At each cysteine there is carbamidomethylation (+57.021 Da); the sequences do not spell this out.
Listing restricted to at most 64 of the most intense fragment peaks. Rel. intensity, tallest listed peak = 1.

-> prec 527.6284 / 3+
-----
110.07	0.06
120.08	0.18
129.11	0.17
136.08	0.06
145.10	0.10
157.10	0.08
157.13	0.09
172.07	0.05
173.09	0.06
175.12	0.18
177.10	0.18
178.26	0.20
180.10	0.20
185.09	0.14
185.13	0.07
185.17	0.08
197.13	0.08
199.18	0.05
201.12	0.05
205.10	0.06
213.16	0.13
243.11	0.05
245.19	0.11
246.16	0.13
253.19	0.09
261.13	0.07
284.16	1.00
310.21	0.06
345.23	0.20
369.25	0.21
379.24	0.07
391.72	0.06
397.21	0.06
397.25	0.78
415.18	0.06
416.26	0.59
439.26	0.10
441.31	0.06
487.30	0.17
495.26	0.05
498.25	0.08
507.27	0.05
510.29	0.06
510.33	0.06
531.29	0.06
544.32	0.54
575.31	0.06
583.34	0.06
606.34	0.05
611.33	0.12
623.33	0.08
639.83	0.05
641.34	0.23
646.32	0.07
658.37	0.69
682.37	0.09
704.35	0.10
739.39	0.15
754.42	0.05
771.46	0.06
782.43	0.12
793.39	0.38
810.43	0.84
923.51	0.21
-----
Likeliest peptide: GFVGHIAGAINGAAVAR [99%]
Molecular formula: C70H113N23O19; Intensity explained: 50%; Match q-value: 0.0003; Source protein: Modulator of DNA gyrase protein (pmbA, Q2KBY4); Taxon: Rhizobium etli; Stretches of unproven order: G1-F2, V3-H5
Fragment annotation: b9 = 810.43 | y7 = 658.37 | y4 = 416.26 | y6 = 544.32 | y7-NH3 = 641.34 | b10 = 923.51 | y3 = 345.23 | imm(F) = 120.08 | a2 = 177.10 | y1 = 175.12 | y5 = 487.30 | b8 = 739.39 | y2 = 246.16 | b6 = 611.33 | a9 = 782.43 | IA-CO internal = 157.13 | b7 = 682.37 | b5 = 498.25 | VG internal = 157.10 | IA internal = 185.13 | imm(H) = 110.07 | a6 = 583.34 | b2 = 205.10 | y8-NH3 = 754.42 | NG internal = 172.07 | NGA internal = 243.11

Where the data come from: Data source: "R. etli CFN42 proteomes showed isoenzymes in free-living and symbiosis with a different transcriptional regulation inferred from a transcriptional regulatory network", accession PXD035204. The sample was prepared from Rhizobium etli CFN 42. Experimental condition: strain: CFN42; material: bacteroids from root nodules; setting: symbiosis with Phaseolus vulgaris; time: 18 days post-inoculation. Protease used: trypsin. Recorded with HCD fragmentation (instrument: LTQ).